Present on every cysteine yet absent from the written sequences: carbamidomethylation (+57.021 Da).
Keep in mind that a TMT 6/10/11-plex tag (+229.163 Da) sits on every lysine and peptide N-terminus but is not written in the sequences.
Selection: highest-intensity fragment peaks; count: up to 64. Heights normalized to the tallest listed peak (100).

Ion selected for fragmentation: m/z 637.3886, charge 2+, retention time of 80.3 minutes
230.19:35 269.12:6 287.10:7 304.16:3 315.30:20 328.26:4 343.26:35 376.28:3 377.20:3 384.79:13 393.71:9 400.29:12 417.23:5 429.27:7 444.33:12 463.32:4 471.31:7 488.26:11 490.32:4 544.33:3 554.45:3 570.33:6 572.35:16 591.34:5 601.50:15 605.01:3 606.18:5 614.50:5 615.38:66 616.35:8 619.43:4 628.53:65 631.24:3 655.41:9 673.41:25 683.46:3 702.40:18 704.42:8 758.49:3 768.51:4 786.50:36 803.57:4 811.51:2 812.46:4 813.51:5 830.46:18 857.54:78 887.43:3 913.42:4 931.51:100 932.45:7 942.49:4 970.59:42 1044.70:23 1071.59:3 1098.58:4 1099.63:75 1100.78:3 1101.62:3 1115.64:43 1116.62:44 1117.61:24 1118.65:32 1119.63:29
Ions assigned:
287.10 → y2-NH3
304.16 → y2
315.30 → a1
343.26 → b1
400.29 → y3-NH3
417.23 → y3
444.33 → b2
471.31 → y4-NH3
488.26 → y4
544.33 → a3
554.45 → b3-H2O
572.35 → b3
601.50 → y5
628.53 → prec-H2O 2+
655.41 → b4-H2O
673.41 → b4
702.40 → y6
758.49 → a5
768.51 → b5-H2O
786.50 → b5
812.46 → y7-H2O
813.51 → y7-NH3
830.46 → y7
857.54 → b6
913.42 → y8-H2O
931.51 → y8
932.45 → y8 13C
970.59 → b7
1099.63 → b8
1100.78 → b8 13C
Candidates:
* LTQTLAIER (prob. 0.99)
Elemental formula: C53[13C]4H101N14[15N]O17 | Calculated mass: 1272.7604 Da | Matched intensity: 60% | Bonds covered: 8 of 8 | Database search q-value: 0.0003 | Protein: Septin-1 (SEPTIN1, Q8WYJ6) | Position in protein: 68-76 | Protein's organism: Homo sapiens | Observed mass: 1272.763 Da | Order not shown by the fragments: none

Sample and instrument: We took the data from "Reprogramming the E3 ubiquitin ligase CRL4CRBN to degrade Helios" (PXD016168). This sample is of Homo sapiens origin. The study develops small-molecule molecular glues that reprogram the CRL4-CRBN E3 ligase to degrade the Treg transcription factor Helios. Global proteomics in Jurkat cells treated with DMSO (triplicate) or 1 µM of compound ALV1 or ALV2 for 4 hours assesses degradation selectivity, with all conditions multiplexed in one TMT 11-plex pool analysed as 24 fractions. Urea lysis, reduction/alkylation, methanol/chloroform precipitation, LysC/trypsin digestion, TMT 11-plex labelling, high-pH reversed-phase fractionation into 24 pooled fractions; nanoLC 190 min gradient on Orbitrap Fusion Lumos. For digestion, trypsin was used. Instrument used: Orbitrap Fusion Lumos. Fragmentation used: CID. Fragment masses are of low resolution, good to about 0.5 m/z.